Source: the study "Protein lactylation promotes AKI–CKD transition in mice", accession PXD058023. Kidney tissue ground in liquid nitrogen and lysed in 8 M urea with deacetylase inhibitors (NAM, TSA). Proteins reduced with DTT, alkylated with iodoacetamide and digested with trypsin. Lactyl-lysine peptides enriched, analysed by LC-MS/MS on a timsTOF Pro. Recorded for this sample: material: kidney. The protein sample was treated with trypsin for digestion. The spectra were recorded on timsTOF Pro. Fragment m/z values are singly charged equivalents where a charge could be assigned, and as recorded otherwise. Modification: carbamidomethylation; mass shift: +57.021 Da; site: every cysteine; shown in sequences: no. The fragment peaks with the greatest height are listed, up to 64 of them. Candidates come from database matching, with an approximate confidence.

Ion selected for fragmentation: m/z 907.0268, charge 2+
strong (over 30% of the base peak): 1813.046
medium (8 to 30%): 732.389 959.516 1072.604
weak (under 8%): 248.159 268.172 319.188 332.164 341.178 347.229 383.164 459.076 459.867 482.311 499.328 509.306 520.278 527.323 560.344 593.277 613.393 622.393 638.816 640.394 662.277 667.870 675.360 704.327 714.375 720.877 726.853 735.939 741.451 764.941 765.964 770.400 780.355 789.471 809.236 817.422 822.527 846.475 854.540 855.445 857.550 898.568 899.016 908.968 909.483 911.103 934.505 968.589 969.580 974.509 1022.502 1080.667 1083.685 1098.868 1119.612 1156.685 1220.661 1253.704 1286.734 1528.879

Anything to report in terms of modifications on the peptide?
Yes, record hydroxyisobutyrylation on K7.

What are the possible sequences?
TAIGALK[+86.0368]LNIGDLQATK, fairly high

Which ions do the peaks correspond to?
* 248.159 = y(2)
* 499.328 = a(6)
* 509.306 = b(6)-H2O
* 527.323 = b(6)
* 560.344 = y(5)
* 675.360 = y(6)
* 714.375 = y(7)-H2O
* 732.389 = y(7)
* 735.939 = y(13)++
* 741.451 = b(7)
* 854.540 = b(8)
* 959.516 = y(9)
* 968.589 = b(9)
* 1072.604 = y(10)
* 1253.704 = b(12)
* 1286.734 = y(11)
* 1813.046 = p